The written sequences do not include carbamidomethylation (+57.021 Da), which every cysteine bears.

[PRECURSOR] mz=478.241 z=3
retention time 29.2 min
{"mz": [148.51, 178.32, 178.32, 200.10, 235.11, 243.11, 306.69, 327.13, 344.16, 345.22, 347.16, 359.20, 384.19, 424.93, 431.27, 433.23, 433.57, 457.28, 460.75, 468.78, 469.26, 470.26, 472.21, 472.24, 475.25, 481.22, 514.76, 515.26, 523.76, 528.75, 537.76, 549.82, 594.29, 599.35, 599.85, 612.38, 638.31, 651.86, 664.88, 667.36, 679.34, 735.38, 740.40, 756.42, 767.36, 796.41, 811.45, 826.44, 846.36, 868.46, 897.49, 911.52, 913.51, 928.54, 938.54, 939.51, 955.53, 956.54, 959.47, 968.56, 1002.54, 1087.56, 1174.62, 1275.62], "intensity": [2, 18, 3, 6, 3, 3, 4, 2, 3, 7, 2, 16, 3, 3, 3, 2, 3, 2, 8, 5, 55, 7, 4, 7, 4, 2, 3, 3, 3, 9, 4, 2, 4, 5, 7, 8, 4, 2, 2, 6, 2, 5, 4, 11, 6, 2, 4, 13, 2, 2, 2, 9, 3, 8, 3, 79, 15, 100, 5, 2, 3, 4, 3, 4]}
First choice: EAEKYENPIPSR (0.99)
Modifications: none
Elemental formula: C62H97N17O22
Matched intensity: 16%
Backbone bonds with an ion: 7 of 11
Stretches of unproven order: E1-E3, N7-P8, P10-S11
Fragment ions:
c3 347.16
y3 359.20
z4+H 457.28
b8-H2O²⁺ 472.21
precursor-H2O³⁺ 472.24
c4 475.25
b8²⁺ 481.22
b9-H2O²⁺ 528.75
b9²⁺ 537.76
c5 638.31
z6 667.36
c6 767.36
z7 796.41
b7-H2O 846.36
z8 959.47
z9 1087.56
c11 1275.62

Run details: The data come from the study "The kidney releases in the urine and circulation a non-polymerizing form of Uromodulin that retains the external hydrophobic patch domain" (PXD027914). Recorded for this sample: organism: Homo sapiens; method: Orbitrap Fusion Lumos, trypsin digest, EThcD. Digestion protease: trypsin. Fragmentation method: EThcD.